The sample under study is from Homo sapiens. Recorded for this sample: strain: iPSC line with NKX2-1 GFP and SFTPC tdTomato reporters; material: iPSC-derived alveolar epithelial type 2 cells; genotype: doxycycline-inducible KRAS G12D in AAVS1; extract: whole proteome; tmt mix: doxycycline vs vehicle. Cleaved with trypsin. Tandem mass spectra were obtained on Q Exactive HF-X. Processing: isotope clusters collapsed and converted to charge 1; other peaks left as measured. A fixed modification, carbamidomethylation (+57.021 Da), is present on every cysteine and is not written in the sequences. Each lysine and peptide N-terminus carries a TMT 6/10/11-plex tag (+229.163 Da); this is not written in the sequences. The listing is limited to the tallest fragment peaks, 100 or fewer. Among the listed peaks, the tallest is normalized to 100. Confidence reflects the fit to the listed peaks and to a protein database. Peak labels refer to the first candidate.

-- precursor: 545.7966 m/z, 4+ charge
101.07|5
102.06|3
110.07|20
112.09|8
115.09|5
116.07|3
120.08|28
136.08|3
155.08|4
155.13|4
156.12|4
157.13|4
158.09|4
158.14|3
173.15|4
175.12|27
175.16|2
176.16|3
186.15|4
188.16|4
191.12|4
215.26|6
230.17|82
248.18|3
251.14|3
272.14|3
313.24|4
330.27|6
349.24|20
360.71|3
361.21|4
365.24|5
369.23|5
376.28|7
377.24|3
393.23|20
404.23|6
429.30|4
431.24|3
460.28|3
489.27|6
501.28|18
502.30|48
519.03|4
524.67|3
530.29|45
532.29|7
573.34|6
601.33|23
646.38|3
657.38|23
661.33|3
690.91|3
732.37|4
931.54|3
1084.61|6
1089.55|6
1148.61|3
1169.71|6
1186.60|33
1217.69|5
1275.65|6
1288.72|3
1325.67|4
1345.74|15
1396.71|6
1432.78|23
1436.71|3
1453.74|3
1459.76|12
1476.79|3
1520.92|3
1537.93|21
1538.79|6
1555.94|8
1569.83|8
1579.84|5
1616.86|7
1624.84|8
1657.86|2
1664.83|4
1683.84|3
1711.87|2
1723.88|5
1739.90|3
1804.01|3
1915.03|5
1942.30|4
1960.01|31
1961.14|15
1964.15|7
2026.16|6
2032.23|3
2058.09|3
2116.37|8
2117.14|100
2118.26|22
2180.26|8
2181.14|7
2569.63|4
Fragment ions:
175.12	y1
431.24	y4
532.29	y5
661.33	y6
732.37	y7
1217.69	y9
1288.72	y10
1345.74	y11
1432.78	y12
1579.84	y13
393.23	b1
530.29	b2
601.33	b3
158.09	y1-NH3
272.14	y2-NH3
365.24	a1
502.30	a2
573.34	a3
101.07	Imm-Q
102.06	Imm-E
110.07	Imm-H
112.09	Imm-R-NH3
120.08	Imm-F
136.08	Imm-Y
230.17	tag ion
Potential peptides:
1. YHAFSGAQKAETAANR (confidence 0.99)
Matched intensity: 41% | Bond coverage: 12 of 15 | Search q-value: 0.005 | Cleavage: one end was not made by the enzyme | Residues whose order the peaks leave open: Q8-K9, A13-N15